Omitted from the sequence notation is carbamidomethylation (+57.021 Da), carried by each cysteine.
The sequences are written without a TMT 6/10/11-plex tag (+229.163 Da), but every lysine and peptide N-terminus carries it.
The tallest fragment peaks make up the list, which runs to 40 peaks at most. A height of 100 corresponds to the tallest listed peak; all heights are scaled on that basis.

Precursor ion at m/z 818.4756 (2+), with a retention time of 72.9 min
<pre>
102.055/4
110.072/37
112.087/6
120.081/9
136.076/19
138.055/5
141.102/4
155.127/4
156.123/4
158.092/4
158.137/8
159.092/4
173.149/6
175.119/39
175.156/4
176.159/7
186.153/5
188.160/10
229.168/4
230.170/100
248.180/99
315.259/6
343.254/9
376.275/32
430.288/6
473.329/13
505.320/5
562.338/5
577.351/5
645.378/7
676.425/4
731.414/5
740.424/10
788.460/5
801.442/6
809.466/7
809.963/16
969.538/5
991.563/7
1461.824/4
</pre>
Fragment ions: y1 +R (175.119); y5 (645.378); b1 +L (343.254); b2 +S (430.288); b3 +F (577.351); b4 +V (676.425); b7 +TVD (991.563); b11 (1461.824); b11^2+ (731.414); y1-NH3 (158.092); a1 (315.259); precursor-H2O^2+ (809.466); precursor-NH3^2+ (809.963); Imm-R-NH3 (112.087); Imm-F (120.081); cleaved tag (230.170)
Interpretation: LSFVTVDSNLRR
Confidence in the match: very high
Molecular formula: C69[13C]4H123N20[15N]O21; Bonds covered: 6 of 11; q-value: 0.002; Neutral mass: 1634.937 Da; Order not shown by the fragments: T5-D7, S8-R11

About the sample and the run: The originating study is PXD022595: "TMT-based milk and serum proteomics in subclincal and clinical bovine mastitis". This one is from Bos taurus. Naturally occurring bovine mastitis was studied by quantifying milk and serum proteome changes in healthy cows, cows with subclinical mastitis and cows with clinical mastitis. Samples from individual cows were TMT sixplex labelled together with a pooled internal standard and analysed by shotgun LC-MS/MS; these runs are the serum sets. Sample details: material: serum. Enzymatic digestion was performed using trypsin. The data come from Q Exactive.